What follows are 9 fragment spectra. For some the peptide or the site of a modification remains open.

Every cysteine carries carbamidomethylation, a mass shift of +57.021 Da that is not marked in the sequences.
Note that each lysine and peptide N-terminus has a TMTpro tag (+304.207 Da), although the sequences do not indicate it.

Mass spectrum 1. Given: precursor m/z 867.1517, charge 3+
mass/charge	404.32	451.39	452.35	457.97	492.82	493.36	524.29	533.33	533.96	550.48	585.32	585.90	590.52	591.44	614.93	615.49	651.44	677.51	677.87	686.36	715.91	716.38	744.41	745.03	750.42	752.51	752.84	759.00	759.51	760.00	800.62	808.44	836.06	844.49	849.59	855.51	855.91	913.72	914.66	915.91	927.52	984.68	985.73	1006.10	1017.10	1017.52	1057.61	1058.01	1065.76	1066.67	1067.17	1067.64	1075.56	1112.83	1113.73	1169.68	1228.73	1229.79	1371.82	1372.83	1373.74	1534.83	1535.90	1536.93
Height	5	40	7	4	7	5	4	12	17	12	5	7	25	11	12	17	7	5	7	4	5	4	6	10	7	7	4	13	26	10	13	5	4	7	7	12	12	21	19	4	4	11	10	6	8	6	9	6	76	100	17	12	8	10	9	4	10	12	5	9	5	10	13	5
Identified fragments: {"451.39": "y1", "550.48": "y2", "651.44": "y3", "752.51": "y4", "1065.76": "y7", "1228.73": "y8", "614.93": "y8 2+", "715.91": "y10 2+", "744.41": "y11 2+", "808.44": "y12 2+", "404.32": "b1", "590.52": "b3", "800.62": "b5", "913.72": "b6", "984.68": "b7", "1112.83": "b8", "1169.68": "b9", "1371.82": "b11", "1534.83": "b12", "1075.56": "b18 2+", "677.51": "b11-H2O 2+", "759.00": "b12-H2O 2+", "533.33": "y7 2+ or y2-NH3", "452.35": "y1 M+1", "591.44": "b3 M+1"}
Interpretation: VSVPLIAQGN[Deamidated]SYPSETTVK
Reliability: 90%
Modifications: deamidation on N10; Formula: C104[13C]14H193N23[15N]4O37; Share of listed intensity explained: 44%; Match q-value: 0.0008

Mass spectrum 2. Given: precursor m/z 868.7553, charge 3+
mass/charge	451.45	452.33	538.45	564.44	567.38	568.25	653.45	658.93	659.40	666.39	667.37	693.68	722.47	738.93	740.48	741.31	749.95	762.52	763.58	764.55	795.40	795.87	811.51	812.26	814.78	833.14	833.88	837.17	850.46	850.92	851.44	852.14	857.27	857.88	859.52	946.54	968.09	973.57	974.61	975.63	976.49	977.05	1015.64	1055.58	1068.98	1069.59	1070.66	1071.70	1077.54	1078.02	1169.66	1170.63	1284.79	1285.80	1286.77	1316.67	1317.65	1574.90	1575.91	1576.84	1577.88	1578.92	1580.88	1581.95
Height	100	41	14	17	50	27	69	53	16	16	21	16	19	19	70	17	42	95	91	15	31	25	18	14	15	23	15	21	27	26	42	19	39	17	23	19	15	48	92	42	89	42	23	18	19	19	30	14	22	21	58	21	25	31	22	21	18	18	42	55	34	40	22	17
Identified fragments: {"451.45": "y1", "538.45": "y2", "653.45": "y3", "740.48": "y4", "1015.64": "y6", "1055.58": "b7", "1169.66": "b8", "1316.67": "b9", "658.93": "b9 2+", "738.93": "b10 2+", "795.40": "b11 2+", "976.49": "b14 2+", "1077.54": "b16 2+", "722.47": "y4-H2O", "564.44": "a3", "850.46": "y5-H2O or b5-NH3", "452.33": "y1 M+1", "741.31": "y4 M+1", "1170.63": "b8 M+1", "1317.65": "b9 M+1"}
Interpretation: SVTDCTSNFCLFQSN[Deamidated]SK
Reliability: 98%
Modifications: deamidation on N15; Formula: C98[13C]14H176N24[15N]4O38S2; Share of listed intensity explained: 36%; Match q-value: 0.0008

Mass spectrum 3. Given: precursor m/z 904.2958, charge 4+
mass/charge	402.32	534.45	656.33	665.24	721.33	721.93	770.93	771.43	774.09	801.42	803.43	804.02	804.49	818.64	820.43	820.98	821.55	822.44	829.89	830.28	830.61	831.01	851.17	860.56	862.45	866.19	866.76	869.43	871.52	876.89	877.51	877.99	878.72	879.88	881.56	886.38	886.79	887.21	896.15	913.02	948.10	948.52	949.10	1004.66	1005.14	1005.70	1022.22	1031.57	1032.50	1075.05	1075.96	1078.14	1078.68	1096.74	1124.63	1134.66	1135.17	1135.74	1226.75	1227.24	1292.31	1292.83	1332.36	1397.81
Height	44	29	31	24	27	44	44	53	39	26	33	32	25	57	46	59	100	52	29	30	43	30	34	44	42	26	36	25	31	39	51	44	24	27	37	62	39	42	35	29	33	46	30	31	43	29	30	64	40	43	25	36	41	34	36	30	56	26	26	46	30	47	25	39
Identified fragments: {"881.56": "y5", "534.45": "b2", "821.55": "b5", "1031.57": "b7", "877.51": "b14 2+", "913.02": "b15 2+", "948.52": "b16 2+", "1004.66": "b17 2+", "1078.14": "b18 2+", "1135.17": "b19 2+", "822.44": "b5 M+1", "1032.50": "b7 M+1"}
Interpretation: DNVTSPLPSLLVVIAAIFIGFFLGKFIL selected as M+1
Reliability: 55%

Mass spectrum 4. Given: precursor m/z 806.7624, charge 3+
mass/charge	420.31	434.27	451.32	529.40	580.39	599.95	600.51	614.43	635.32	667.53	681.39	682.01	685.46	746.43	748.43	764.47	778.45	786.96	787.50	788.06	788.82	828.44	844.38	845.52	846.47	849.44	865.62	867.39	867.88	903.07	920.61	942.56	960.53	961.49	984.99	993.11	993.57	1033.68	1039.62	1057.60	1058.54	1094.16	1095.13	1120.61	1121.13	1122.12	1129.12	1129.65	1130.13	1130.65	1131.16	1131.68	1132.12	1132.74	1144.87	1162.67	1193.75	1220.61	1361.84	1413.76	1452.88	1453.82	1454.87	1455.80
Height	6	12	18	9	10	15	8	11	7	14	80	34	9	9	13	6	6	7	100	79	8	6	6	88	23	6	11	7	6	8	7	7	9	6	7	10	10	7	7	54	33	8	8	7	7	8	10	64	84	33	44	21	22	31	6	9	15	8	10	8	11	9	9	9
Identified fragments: {"451.32": "y1", "614.43": "y2", "685.46": "y3", "845.52": "y4", "960.53": "y5", "1057.60": "y6", "529.40": "y6 2+", "1220.61": "y7", "993.11": "y12 2+", "434.27": "b1", "599.95": "b6 2+", "1361.84": "b7", "681.39": "b7 2+", "787.50": "b9 2+", "867.39": "b10 2+", "903.07": "b11 2+", "667.53": "y3-H2O", "828.44": "y4-NH3", "748.43": "b5-H2O", "778.45": "b9-H2O 2+", "846.47": "y4 M+1", "961.49": "y5 M+1", "1058.54": "y6 M+1"}
Interpretation: ETGSSKYPN[Deamidated]CAYK
Reliability: 99%
Modifications: deamidation on N9; Formula: C88[13C]21H171N19[15N]6O33S; Share of listed intensity explained: 45%; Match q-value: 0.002

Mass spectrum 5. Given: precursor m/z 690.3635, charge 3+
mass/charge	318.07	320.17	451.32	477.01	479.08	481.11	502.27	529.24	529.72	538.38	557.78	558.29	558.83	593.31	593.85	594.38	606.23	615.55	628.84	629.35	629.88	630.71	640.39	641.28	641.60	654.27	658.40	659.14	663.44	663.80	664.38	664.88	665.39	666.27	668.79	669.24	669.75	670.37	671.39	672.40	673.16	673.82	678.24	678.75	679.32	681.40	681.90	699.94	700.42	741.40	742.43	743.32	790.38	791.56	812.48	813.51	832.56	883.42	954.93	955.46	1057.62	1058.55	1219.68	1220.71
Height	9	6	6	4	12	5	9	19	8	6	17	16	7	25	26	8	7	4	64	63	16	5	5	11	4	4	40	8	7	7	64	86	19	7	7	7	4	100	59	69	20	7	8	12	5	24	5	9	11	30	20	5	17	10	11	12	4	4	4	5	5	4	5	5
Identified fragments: {"502.27": "y4", "670.37": "y6", "741.40": "y7", "812.48": "y8", "883.42": "y9", "790.38": "b7", "1057.62": "b10", "529.72": "b10 2+", "557.78": "b11 2+", "593.31": "b12 2+", "628.84": "b13 2+", "664.38": "b14 2+", "699.94": "b15 2+", "832.56": "b18 2+", "791.56": "b7 M+1"}
Interpretation: AGGGAGDPGLGAAAAPAPETR selected as M+1
Reliability: 90%
Modifications: only the fixed ones; Formula: C81[13C]7H143N25[15N]2O30; Share of listed intensity explained: 35%; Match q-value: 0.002

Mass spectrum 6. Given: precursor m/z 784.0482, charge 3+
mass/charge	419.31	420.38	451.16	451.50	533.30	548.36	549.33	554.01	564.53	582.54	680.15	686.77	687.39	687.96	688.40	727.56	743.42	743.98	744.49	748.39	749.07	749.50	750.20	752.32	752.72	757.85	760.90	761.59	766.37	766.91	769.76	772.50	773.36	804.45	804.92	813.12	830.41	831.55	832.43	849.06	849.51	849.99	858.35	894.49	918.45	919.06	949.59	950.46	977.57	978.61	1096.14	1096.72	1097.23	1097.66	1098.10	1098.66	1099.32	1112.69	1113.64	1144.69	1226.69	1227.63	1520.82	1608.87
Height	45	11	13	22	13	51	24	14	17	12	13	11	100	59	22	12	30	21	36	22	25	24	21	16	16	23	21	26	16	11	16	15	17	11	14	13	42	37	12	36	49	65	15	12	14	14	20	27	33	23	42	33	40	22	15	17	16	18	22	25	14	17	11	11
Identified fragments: {"419.31": "y3", "533.30": "y4", "743.42": "y6", "830.41": "y7", "977.57": "y8", "757.85": "y12 2+", "949.59": "b6", "1112.69": "b7", "1226.69": "b8", "687.39": "b9 2+", "1520.82": "b10", "760.90": "b10 2+", "804.45": "b11 2+", "554.01": "y9-H2O 2+", "749.07": "y12-H2O 2+", "420.38": "y3 M+1", "978.61": "y8 M+1"}
Interpretation: ATEN[Deamidated]DIYNFFSPLNPM[Oxidation]R
Reliability: 70%
Next best: ATEN[Deamidated]DIYNFFSPLNP[Oxidation]MR (prob. 20%)
Localization is not certain.

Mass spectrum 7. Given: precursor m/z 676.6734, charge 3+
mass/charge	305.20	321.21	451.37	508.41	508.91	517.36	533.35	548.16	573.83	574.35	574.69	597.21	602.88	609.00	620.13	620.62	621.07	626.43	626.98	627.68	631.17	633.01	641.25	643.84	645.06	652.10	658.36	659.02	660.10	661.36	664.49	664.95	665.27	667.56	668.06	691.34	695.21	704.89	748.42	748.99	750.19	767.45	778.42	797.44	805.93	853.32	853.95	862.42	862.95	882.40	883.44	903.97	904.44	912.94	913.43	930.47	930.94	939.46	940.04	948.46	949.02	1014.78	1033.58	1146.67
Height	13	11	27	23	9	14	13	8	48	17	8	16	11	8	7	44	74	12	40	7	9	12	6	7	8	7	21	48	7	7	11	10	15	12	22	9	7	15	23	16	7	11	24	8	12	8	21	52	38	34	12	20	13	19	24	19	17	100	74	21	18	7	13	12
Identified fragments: {"305.20": "y3", "533.35": "y5", "620.62": "y6", "767.45": "y7", "882.40": "y8", "691.34": "b4", "778.42": "b5", "1033.58": "b8", "517.36": "b8 2+", "1146.67": "b9", "573.83": "b9 2+", "704.89": "b11 2+", "748.42": "b12 2+", "805.93": "b13 2+", "862.42": "b14 2+", "913.43": "b15 2+", "508.41": "b8-H2O 2+", "903.97": "b15-H2O 2+", "939.46": "b16-H2O 2+", "948.46": "b16 2+ or a7", "883.44": "y8 M+1"}
Interpretation: TGLDSPTGIDFSDITAN
Reliability: 90%
Modifications: only the fixed ones; Formula: C81[13C]7H139N19[15N]2O33; Share of listed intensity explained: 42%; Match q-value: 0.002

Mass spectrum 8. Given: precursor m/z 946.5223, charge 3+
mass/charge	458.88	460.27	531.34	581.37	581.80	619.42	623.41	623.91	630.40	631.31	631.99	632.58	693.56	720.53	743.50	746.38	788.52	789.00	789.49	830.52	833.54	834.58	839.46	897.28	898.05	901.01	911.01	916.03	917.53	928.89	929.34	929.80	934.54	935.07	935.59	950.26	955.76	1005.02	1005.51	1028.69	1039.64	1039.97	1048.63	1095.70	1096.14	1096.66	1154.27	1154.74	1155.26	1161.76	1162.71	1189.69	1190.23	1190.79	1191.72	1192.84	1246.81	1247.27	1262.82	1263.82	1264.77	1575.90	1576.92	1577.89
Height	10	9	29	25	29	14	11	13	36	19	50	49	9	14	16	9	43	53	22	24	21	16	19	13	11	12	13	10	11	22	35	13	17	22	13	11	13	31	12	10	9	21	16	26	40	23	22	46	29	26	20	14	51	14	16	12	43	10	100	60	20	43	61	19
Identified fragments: {"460.27": "y4", "531.34": "y5", "630.40": "y6", "743.50": "y7", "830.52": "y8", "1028.69": "y10", "1191.72": "y11", "1575.90": "y15", "788.52": "y15 2+", "619.42": "b3", "720.53": "b4", "833.54": "b5", "934.54": "b6", "1048.63": "b7", "1161.76": "b8", "1262.82": "b9", "631.99": "b9 2+", "1005.02": "b16 2+", "1154.27": "b19 2+", "1189.69": "b20 2+", "917.53": "b6-NH3", "1095.70": "b18-H2O 2+", "631.31": "y6 M+1", "1162.71": "b8 M+1", "1192.84": "y11 M+1", "1263.82": "b9 M+1"}
Interpretation: NSITLTNLTPGTEYVVSIVALN[Deamidated]GR
Reliability: 70%

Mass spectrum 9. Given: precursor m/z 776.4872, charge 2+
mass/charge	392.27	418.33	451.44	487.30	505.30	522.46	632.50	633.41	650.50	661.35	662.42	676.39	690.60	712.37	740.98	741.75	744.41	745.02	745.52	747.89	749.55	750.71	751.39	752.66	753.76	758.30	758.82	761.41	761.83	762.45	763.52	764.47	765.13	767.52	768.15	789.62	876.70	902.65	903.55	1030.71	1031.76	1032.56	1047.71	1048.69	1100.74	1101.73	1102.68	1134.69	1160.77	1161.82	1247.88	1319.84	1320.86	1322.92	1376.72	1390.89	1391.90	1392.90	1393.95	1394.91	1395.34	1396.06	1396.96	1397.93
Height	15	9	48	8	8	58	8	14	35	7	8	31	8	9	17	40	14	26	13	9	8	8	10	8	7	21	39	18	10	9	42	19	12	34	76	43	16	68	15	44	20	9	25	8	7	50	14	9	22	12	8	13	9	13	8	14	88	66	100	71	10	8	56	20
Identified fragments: {"451.44": "y1", "522.46": "y2", "650.50": "y3", "763.52": "y4", "876.70": "y5", "1047.71": "y7", "1160.77": "y8", "392.27": "b1", "676.39": "b4", "789.62": "b5", "902.65": "b6", "1030.71": "b7", "1101.73": "b8", "632.50": "y3-H2O", "633.41": "y3-NH3", "487.30": "b2-H2O", "767.52": "precursor-H2O 2+", "764.47": "y4 M+1", "903.55": "b6 M+1", "1031.76": "b7 M+1", "1048.69": "y7 M+1", "1102.68": "b8 M+1", "1161.82": "y8 M+1"}
Interpretation: SLGNILQAK
Reliability: 99%
Modifications: only the fixed ones; Formula: C57[13C]14H124N14[15N]4O19; Share of listed intensity explained: 42%; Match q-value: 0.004

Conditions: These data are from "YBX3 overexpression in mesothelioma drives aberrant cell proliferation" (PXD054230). The material is from Homo sapiens. The study examines changes in RNA-binding proteins in malignant pleural mesothelioma using orthogonal organic phase separation (OOPS). Interfaces (RNA-bound proteins) and inputs (total proteome) of three patient-derived mesothelioma cell lines and healthy primary control cells grown under standard conditions were TMT-multiplexed and analysed, with each deposited result covering all cell lines. Experimental condition: material: cultured cells; extract: OOPS interface (RNA-bound proteins); mixed conditions: mesothelioma patient-derived cell lines 7T, 8T, 13T and healthy primary control cells. For digestion, trypsin was used. Instrument and fragmentation method: Orbitrap Fusion Lumos, CID. Fragment masses are of low resolution, good to about 0.5 m/z.